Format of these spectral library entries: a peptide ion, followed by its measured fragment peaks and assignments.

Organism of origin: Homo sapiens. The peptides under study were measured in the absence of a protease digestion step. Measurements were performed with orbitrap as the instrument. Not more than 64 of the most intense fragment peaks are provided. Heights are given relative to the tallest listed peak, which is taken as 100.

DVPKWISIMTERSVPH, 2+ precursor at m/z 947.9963
110.0714	13	immonium H
115.0867	4	?
120.0809	10	?
129.1023	48	?
136.0757	6	?
141.1023	3	?
156.0768	18	y1
159.0918	5	immonium W
169.0973	6	?
169.1337	3	internal-VP-CO
183.1493	5	?
187.1078	15	a2
197.1285	4	internal-VP
211.1443	7	?
215.1030	3	b2
226.1552	77	internal-PK
227.0312	4	?
235.1193	21	y2-H2O
253.1299	31	y2
272.1765	5	internal-WI-CO
282.1818	14	?
300.1706	3	internal-WI
324.2289	3	?
325.1873	4	?
343.1761	4	?
367.2705	5	?
384.2398	4	?
395.2657	7	?
412.2346	24	internal-PKW
456.2604	9	?
497.3243	4	?
514.3387	3	?
525.3181	8	internal-PKWI
529.3251	4	?
591.3514	3	?
595.3322	7	y5
598.3341	4	a5
608.3205	3	b5-H2O
612.3502	3	internal-PKWIS
626.3304	12	b5
724.3743	4	y6
725.4341	3	internal-PKWISI
819.4028	3	?
825.4208	12	y7
904.4543	4	?
956.4620	30	y8
989.5467	2	?
1017.5312	3	?
1019.5179	13	?
1069.5460	23	y9
1132.6017	12	?
1156.5784	100	y10
1175.6298	2	?
1203.6161	4	?
1269.6626	77	y11
1318.6855	11	?
1329.7050	3	?
1400.7754	14	?
1428.7656	13	?
1455.7419	81	y12
1543.8129	8	?
1583.8425	15	y13
1614.8678	20	?
1680.8926	16	y14
How sure: very strong, 99%

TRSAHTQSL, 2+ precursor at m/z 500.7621
110.0714	27	immonium H
112.0505	5	?
115.0866	3	?
129.1023	12	?
132.1019	13	y1
171.0764	2	?
173.1285	4	?
184.0734	7	?
184.1083	2	?
195.0764	3	?
198.0876	4	?
201.1235	3	y2-H2O
203.0804	5	?
219.1341	9	y2
230.1137	10	internal-TQ
237.1553	7	?
239.1140	3	internal-HT
241.1290	4	b2-NH3
258.1564	4	b2
282.1089	3	?
291.6593	4	?
296.1351	3	internal-SAH
304.6670	23	?
317.1461	3	internal-TQS
327.1775	29	b3-H2O
327.6684	18	b6 2+
329.1819	8	y3-H2O
336.1827	13	?
345.1878	3	b3
355.6885	5	?
377.7017	6	?
382.6937	22	b7-H2O 2+
388.2306	7	a4
403.6989	3	?
416.2249	22	b4
417.2045	3	?
417.6956	3	?
435.2151	8	b8 2+
481.2621	10	?
483.2443	7	?
508.2612	5	?
509.2943	3	?
525.2888	62	a5
536.2603	4	b5-NH3
553.2840	100	b5
553.3203	3	?
582.3098	4	?
592.2948	3	?
610.3056	30	?
610.3432	3	?
626.3358	26	a6
636.3207	78	b6-H2O
654.3307	17	b6
700.4114	5	?
736.3834	11	?
738.3647	7	?
754.3946	5	a7
782.3909	22	b7
823.4152	5	?
851.4127	21	b8-H2O
886.5116	4	?
982.5049	4	?
999.5362	13	?
999.5950	17	?
How sure: very strong, 99%